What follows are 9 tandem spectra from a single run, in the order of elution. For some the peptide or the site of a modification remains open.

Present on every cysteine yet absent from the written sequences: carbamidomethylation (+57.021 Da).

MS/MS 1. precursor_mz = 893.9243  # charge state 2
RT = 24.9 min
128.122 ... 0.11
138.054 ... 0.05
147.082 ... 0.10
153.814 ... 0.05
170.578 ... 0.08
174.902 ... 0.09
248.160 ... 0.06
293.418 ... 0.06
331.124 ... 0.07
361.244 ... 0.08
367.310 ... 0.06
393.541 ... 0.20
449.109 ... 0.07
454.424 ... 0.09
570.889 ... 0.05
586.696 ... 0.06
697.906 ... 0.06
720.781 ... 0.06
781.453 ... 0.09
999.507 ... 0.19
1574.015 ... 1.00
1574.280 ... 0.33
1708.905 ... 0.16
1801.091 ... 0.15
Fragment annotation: 248.160: y2 +TK; 361.244: y3 +I; 999.507: y9
Assignment: ESQDEAKGSDEIHITK
How sure: 0.60

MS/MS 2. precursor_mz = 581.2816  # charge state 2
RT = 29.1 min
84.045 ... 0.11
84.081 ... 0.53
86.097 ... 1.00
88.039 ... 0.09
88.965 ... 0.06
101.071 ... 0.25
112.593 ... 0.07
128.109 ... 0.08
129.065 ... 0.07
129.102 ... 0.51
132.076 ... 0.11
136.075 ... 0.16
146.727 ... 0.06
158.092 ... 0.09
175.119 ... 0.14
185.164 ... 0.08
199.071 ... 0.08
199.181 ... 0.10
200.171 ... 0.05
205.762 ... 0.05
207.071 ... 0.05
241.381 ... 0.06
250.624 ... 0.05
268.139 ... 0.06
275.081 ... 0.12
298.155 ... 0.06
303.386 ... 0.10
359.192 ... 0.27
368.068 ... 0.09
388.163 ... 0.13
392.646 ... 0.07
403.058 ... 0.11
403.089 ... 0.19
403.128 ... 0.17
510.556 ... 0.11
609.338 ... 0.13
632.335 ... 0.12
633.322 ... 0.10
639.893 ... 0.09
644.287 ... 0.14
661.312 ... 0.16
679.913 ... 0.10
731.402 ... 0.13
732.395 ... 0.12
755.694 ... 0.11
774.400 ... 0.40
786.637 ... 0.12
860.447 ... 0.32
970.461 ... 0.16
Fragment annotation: 359.192: y3 +PDK; 661.312: y6 +QSS; 774.400: y7 +I; 275.081: b2 +NC; 388.163: b3 +L; 129.102: y1-H2O; 644.287: y6-NH3; 84.045: Imm-Q-NH3; 84.081: Imm-K-NH3; 86.097: Imm-L/I; 88.039: Imm-D; 101.071: Imm-Q
Assignment: NCLIQSSPDK
How sure: 0.90
Bonds covered: 4 of 9
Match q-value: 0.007
Source protein: MAGUK homolog (A0A3Q0KLW0)

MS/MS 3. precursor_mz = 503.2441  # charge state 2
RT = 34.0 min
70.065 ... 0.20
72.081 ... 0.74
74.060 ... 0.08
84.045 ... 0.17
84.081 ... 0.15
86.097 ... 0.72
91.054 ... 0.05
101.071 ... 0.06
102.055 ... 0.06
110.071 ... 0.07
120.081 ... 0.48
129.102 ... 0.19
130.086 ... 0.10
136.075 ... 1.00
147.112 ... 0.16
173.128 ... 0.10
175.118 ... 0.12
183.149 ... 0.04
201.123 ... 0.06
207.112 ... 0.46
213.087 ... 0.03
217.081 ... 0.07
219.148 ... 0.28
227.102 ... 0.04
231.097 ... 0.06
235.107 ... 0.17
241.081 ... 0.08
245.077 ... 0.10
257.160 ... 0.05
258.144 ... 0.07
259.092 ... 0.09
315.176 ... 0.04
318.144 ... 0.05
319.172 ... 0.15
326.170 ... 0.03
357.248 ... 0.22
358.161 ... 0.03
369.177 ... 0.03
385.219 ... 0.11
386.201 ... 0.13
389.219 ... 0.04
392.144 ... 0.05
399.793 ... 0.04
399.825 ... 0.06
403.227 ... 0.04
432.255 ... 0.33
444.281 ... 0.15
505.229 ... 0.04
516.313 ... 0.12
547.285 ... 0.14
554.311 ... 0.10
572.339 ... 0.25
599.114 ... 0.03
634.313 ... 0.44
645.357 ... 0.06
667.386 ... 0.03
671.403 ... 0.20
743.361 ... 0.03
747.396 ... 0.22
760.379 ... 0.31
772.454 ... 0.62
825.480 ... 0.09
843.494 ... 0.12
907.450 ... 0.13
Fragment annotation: 175.118: y1 +R; 319.172: y3 +GS; 432.255: y4 +L; 547.285: y5 +D; 634.313: y6 +S; 747.396: y7 +L; 259.092: b2 +EE; 241.081: b2-H2O; 102.055: a1; 231.097: a2; 258.144: int. LGS; 84.045: Imm-E-H2O; 86.097: Imm-L/I
Assignment: EELSDLGSR
How sure: 0.99
Bonds covered: 6 of 8
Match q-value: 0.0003
Probable second peptide in the scan: YATVQSPIK [z=2] - 147.112: y1; 235.107: b2; 357.248: y3; 444.281: y4; 572.339: y5; 671.403: y6; 772.454: y7; 843.494: y8

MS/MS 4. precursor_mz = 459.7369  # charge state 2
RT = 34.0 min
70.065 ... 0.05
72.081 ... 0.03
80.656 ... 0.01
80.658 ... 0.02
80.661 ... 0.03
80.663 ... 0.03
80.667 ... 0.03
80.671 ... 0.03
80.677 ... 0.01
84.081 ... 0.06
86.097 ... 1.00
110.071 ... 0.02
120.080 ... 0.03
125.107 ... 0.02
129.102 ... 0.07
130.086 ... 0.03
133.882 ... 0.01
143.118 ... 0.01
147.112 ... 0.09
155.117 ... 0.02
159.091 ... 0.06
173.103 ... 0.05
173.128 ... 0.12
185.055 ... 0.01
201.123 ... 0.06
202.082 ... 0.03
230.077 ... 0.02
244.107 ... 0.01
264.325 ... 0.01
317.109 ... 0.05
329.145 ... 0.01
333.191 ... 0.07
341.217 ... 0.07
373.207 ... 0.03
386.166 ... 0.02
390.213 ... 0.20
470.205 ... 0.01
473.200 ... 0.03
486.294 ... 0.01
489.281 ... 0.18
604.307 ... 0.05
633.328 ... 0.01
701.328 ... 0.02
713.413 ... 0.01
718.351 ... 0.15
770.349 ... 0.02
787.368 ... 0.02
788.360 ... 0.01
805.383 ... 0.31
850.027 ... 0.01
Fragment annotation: 147.112: y1 +K; 333.191: y2 +W; 390.213: y3 +G; 489.281: y4 +V; 604.307: y5 +D; 718.351: y6 +N; 805.383: y7 +S; 201.123: b2 +LS; 129.102: y1-H2O; 130.086: y1-NH3; 701.328: y6-NH3; 787.368: y7-H2O; 788.360: y7-NH3; 173.128: a2; 202.082: int. SN; 230.077: int. ND; 244.107: int. GW; 317.109: int. SND; 329.145: int. NDV; 386.166: int. NDVG; 72.081: Imm-V; 84.081: Imm-K-NH3; 86.097: Imm-L/I; 159.091: Imm-W
Assignment: LSNDVGWK
How sure: 0.99
Bonds covered: 7 of 7
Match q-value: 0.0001
Source protein: Large ribosomal subunit protein uL13 (G4VQW2)

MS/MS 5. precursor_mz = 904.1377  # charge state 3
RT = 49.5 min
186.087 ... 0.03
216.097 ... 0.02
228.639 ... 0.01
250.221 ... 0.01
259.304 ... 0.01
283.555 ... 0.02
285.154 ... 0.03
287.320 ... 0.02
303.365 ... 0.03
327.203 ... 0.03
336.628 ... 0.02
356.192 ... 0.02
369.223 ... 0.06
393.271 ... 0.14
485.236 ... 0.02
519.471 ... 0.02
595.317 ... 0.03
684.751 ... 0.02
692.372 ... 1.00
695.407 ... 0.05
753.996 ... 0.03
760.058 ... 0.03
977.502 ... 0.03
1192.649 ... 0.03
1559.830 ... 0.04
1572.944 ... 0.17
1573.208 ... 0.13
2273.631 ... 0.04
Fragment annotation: 369.223: y3 +PPR; 595.317: y5 +PE; 692.372: y6 +P; 977.502: y9 +AVD; 1559.830: y15; 285.154: b3 +AVN; 356.192: b4 +A; 485.236: b5 +E; 186.087: int. NA; 327.203: int. PTK
Assignment: AVNAEGPGEPTKPTAVITAVDPPEPPR
How sure: 0.90
Bonds covered: 8 of 26
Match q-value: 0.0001

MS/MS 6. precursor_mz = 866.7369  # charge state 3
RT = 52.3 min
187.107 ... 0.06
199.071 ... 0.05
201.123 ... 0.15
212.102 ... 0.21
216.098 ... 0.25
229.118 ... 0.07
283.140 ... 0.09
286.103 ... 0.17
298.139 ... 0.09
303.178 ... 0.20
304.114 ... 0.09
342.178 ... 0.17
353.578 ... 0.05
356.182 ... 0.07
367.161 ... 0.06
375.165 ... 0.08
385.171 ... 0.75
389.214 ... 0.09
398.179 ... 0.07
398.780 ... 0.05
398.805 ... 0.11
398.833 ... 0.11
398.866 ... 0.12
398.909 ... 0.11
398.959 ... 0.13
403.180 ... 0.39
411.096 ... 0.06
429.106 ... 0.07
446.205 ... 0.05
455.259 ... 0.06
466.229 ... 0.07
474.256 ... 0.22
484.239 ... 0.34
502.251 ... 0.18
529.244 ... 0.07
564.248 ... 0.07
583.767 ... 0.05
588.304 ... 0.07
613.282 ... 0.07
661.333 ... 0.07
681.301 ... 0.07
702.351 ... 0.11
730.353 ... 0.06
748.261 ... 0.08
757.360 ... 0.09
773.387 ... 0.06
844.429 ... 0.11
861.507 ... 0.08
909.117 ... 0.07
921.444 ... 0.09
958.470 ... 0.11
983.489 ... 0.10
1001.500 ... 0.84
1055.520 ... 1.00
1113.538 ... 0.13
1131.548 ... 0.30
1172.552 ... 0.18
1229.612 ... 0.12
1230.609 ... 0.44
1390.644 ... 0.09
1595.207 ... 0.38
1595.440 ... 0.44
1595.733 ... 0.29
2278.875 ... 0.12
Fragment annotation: 389.214: y3 +NQK; 588.304: y5 +AQ; 702.351: y6 +N; 773.387: y7 +A; 844.429: y8 +A; 958.470: y9 +N; 1055.520: y10 +P; 216.098: b2 +NT; 199.071: b2-NH3
Assignment: NTNPTAPDPNWSTFPNAANAQNQK
How sure: 0.90
Bonds covered: 8 of 23
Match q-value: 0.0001
Source protein: Quinolinate phosphoribosyltransferase [decarboxylating] (A0A5K4F3X5)

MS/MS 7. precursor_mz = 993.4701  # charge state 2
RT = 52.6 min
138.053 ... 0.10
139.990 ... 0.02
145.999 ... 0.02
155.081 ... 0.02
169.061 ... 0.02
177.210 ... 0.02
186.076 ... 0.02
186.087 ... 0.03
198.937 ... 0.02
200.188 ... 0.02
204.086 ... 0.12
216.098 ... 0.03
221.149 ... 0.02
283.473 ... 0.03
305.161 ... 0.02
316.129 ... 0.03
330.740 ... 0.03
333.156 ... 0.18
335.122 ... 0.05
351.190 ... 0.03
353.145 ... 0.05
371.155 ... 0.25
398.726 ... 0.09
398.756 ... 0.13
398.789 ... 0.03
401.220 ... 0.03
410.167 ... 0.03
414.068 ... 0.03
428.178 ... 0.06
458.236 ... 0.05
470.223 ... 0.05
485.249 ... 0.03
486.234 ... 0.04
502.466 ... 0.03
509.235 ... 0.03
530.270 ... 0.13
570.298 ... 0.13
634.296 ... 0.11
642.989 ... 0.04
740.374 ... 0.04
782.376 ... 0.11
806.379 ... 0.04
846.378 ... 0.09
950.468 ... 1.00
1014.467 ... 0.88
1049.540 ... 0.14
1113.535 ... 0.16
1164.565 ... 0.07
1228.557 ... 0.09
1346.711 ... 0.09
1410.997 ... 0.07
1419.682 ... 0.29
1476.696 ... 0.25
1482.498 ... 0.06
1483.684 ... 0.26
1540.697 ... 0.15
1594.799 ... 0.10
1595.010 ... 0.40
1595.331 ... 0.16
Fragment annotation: 634.296: y6; 846.378: y8 +PD; 1014.467: y10 +PA; 1113.535: y11 +V; 1228.557: y12 +D; 1483.684: y15 +PGT; 1540.697: y16 +G; 186.087: b2 +QG; 333.156: b3 +F; 570.298: y6-CH4SO; 782.376: y8-CH4SO; 950.468: y10-CH4SO; 1049.540: y11-CH4SO; 1164.565: y12-CH4SO; 1419.682: y15-CH4SO; 169.061: b2-NH3; 316.129: b3-NH3; 485.249: b5-H2O; 486.234: b5-NH3; 740.374: b8-H2O; 305.161: a3; 216.098: int. GTG; 371.155: int. PGTD; 470.223: int. PGTDV
Assignment: QGFLGPGTDVPAPDM(+15.99)GTGPR
How sure: 0.90
Bonds covered: 9 of 19
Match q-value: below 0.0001
Source protein: Glutamate dehydrogenase (G4LYZ1)

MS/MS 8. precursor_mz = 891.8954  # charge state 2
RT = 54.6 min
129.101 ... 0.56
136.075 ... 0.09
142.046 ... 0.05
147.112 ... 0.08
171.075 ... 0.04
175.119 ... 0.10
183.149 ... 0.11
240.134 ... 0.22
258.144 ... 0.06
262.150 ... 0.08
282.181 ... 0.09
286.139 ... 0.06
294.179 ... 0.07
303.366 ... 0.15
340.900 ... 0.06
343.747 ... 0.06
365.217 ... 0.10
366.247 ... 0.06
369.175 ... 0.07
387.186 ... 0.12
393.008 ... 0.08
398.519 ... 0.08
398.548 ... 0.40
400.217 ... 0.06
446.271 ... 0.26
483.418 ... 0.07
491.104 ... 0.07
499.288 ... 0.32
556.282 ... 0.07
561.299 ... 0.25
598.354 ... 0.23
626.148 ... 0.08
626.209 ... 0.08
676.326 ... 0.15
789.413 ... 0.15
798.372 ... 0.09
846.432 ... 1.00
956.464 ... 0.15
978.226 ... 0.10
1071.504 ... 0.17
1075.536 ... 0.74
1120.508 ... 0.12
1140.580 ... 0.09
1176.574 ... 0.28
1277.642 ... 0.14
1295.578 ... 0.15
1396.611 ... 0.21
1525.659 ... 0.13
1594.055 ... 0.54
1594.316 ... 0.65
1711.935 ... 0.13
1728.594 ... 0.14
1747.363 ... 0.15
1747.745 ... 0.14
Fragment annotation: 147.112: y1 +K; 294.179: y2 +F; 365.217: y3 +A; 1295.578: y11; 1396.611: y12 +T; 1525.659: y13 +E; 258.144: b2 +EK; 387.186: b3 +E; 129.101: y1-H2O; 240.134: b2-H2O; 369.175: b3-H2O; 136.075: Imm-Y
Assignment: EKETGTYADYMEAFK
How sure: 0.90
Bonds covered: 6 of 14
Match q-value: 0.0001
Probable second peptide in the scan: VDKGVVPLAGTDNETTTQGLDDLASR [z=3] - 175.119: y1; 262.150: y2; 400.217: b4; 446.271: y4; 499.288: b5; 561.299: y5; 598.354: b6; 676.326: y6; 789.413: y7; 846.432: y8; 1075.536: y10

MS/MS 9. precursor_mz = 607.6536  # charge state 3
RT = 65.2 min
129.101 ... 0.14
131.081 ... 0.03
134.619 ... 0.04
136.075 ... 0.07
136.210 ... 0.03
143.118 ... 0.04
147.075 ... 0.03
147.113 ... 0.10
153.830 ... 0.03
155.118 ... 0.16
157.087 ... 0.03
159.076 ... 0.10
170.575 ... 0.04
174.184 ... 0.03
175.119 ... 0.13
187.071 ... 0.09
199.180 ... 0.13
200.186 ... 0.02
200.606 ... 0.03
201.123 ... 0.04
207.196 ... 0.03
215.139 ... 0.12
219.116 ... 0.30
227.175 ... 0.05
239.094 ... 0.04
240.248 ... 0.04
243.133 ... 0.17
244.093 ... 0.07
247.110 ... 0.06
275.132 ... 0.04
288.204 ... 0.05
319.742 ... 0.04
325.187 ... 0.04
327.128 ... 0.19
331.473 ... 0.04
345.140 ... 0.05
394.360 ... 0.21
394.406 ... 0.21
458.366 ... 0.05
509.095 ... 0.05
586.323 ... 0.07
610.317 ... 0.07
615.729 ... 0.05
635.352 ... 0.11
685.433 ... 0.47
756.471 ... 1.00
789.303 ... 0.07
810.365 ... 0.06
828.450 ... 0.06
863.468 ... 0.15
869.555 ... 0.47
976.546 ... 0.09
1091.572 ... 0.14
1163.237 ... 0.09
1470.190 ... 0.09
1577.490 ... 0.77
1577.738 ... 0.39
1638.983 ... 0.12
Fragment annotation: 147.113: y1 +K; 635.352: y5; 863.468: y7 +LD; 976.546: y8 +L; 1091.572: y9 +D; 610.317: y10²⁺ +Q; 247.110: b2 +M(+15.99)V; 129.101: y1-H2O; 828.450: y14-H2O²⁺; 219.116: a2; 586.323: prec-CH4SO³⁺
Assignment: M(+15.99)VLELQDLLDKTQMK
How sure: 0.90
Bonds covered: 7 of 14
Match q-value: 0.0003
Probable second peptide in the scan: DAGTIAGLNILR [z=2] - 175.119: y1; 187.071: b2; 244.093: b3; 288.204: y2; 345.140: b4; 685.433: y6; 756.471: y7; 869.555: y8

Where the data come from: Organism of origin: Schistosoma mansoni. The sample: material: esophageal fragment of adult worm; time: adult, 45 days after mouse infection. The protease used was trypsin. Spectrometer: Q Exactive HF.